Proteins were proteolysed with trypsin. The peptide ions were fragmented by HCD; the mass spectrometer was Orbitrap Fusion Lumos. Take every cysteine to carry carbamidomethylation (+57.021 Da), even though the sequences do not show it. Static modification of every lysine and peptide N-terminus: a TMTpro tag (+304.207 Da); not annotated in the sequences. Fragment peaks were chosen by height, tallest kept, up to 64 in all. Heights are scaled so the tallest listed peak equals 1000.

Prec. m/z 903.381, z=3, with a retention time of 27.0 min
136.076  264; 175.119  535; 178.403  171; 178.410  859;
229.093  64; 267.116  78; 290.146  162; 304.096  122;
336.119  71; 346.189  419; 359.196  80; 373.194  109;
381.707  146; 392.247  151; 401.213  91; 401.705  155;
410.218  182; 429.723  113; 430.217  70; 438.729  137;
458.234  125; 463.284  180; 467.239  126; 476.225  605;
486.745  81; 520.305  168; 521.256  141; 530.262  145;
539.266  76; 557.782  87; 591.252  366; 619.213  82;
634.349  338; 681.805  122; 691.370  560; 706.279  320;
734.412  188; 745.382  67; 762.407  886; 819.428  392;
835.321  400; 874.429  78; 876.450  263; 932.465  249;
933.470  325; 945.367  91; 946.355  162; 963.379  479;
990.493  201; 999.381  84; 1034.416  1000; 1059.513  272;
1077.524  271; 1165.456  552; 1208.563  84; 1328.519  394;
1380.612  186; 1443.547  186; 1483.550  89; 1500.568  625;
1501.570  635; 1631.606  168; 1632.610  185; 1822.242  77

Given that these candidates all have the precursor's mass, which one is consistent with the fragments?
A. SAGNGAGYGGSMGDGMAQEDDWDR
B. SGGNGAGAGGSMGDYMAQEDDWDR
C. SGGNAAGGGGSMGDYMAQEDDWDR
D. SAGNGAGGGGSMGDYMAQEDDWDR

SAGNGAGGGGSMGDYMAQEDDWDR (D). How many b and y ions match? 17 for A, 20 for B, 24 for C and 26 for D.

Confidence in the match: high, 99%
Peaks accounted for: y(1)+ = 175.12, y(2)+ = 290.15, y(3)+ = 476.23, y(4)+ = 591.25, y(5)+ = 706.28, y(6)+ = 835.32, y(7)+ = 963.38, y(8)+ = 1034.42, y(9)+ = 1165.46, y(10)+ = 1328.52, y(11)+ = 1443.55, y(12)+ = 1500.57, y(13)+ = 1631.61, b(1)+ = 392.25, b(2)+ = 463.28, b(3)+ = 520.31, b(4)+ = 634.35, b(5)+ = 691.37, b(6)+ = 762.41, b(7)+ = 819.43, b(8)+ = 876.45, b(9)+ = 933.47, b(10)+ = 990.49, b(11)+ = 1077.52, b(12)+ = 1208.56, b(14)+ = 1380.61, y(7)-NH3+ = 946.36, y(12)-NH3+ = 1483.55, b(6)-NH3+ = 745.38, b(11)-H2O+ = 1059.51, a(6)+ = 734.41, internal GNG = 229.09, internal MGD = 304.10, internal GDY = 336.12, immonium Y = 136.08, y(12)+ isotope = 1501.57, y(13)+ isotope = 1632.61